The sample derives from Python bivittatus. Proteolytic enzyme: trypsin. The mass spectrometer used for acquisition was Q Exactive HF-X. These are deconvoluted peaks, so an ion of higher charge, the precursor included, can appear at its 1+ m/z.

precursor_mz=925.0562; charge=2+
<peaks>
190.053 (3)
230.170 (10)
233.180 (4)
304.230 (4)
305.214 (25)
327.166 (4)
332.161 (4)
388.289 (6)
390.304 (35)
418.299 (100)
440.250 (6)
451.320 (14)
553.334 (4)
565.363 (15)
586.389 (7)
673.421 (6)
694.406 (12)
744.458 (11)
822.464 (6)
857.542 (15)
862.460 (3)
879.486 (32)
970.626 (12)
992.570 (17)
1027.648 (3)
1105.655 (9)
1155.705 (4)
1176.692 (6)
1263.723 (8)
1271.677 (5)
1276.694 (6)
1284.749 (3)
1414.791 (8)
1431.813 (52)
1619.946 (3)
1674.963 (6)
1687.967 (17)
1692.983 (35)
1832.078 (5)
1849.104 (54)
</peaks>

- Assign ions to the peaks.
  [(305.214, "tag ion"), (327.166, "int(PASA)"), (390.304, "a1"), (418.299, "b1"), (440.250, "int(PASAL)"), (451.320, "y1"), (553.334, "y7^2"), (565.363, "y2"), (586.389, "b3"), (673.421, "b4"), (694.406, "y3"), (744.458, "b5"), (822.464, "y4"), (857.542, "b6"), (862.460, "y5-NH3"), (879.486, "y5"), (970.626, "b7"), (992.570, "y6"), (1027.648, "b8"), (1105.655, "y7"), (1155.705, "b9"), (1176.692, "y8"), (1263.723, "y9"), (1284.749, "b10"), (1414.791, "y11-NH3"), (1431.813, "y11"), (1849.104, "p")]

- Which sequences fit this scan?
  [TMTpro]-LPASALLGQENK[TMTpro]
Posterior probability: 99%
Runners-up: none in contention